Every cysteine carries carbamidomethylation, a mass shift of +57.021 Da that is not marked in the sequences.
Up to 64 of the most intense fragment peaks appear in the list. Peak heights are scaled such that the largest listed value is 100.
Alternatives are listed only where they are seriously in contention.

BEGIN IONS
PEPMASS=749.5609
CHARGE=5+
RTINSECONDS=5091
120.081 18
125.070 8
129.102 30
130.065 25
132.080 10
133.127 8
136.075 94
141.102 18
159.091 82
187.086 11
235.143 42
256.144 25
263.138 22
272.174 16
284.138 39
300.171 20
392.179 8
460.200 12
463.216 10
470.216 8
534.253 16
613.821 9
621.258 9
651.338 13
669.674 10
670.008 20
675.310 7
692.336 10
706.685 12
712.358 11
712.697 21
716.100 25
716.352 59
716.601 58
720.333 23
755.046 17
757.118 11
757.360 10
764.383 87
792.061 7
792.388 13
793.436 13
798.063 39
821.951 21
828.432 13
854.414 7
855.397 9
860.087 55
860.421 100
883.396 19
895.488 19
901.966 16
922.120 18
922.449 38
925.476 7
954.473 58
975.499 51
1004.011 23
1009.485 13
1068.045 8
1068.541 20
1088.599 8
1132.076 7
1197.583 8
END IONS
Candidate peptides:
1. YVEAAWYPWWEQQGFFKPEYGRPNVSAANPR (prob. 99%)
Elemental formula: C178H239N45O46
Error: -1.7 ppm
Backbone bonds with an ion: 19 of 30
Order not fixed by the main ion series: Y1-V2, F16-K17, P18-E19, Y20-R22, N24-N29, P30-R31
Fragment ions:
272.174,y2
828.432,y8
925.476,y9
651.338,y12++
764.383,y14++
901.966,y16++
975.499,y17++
1004.011,y18++
669.674,y18+++
1068.045,y19++
712.358,y19+++
1132.076,y20++
755.046,y20+++
798.063,y21+++
860.087,y22+++
922.120,y23+++
954.473,y24+++
263.138,b2
392.179,b3
463.216,b4
534.253,b5
720.333,b6
883.396,b7
235.143,a2
692.336,a6
855.397,a7
256.144,int(PW-CO)
284.138,int(PW)
470.216,int(PWW)
120.081,imm. F
136.075,imm. Y
159.091,imm. W
670.008,y18+++ M+1
712.697,y19+++ M+1
860.421,y22+++ M+1
922.449,y23+++ M+1
1068.541,y19++ M+1

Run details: The sample originates from Homo sapiens. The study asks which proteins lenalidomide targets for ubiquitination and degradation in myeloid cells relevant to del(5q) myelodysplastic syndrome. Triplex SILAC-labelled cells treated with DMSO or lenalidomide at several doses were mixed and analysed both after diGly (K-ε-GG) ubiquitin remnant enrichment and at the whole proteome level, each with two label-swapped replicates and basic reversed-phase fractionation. Enzyme used for proteolysis: trypsin. The data were collected using HCD fragmentation.